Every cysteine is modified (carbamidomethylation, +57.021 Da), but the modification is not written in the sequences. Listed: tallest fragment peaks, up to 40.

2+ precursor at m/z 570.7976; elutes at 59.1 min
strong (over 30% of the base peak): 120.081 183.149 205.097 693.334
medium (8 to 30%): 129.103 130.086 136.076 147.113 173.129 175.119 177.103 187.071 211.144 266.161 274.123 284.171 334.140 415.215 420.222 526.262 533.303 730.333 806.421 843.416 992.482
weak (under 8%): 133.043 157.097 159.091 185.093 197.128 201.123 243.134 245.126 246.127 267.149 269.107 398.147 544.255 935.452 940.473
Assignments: y1-18 at 129.103, y1-17 at 130.086, y1 at 147.113, imm W at 159.091, a2 at 173.129, b2 at 201.123, y2-18 at 266.161, y2 at 284.171, internal EMH at 398.147, y3 at 415.215, internal PLWE at 526.262, y4 at 544.255, y5 at 730.333, y6 at 843.416, y7 at 940.473
Best candidate: LSPLWEMHK (very high, 99%)
Elemental formula: C53H81N13O13S
Matched intensity: 27%
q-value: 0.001
From protein: Cysteine desulfurase IscS (iscS, B4EZU8)
Position in protein: 383-391
Peptide ends: one end was not made by the enzyme

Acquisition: Species listed for the study: Candida albicans and Proteus mirabilis HI4320. Conditions of this sample: strain: HI4320; medium: KBM cell culture medium; treatment: none (unconditioned medium); time: 5 h. Cleaved with trypsin. MS instrument: Q Exactive HF.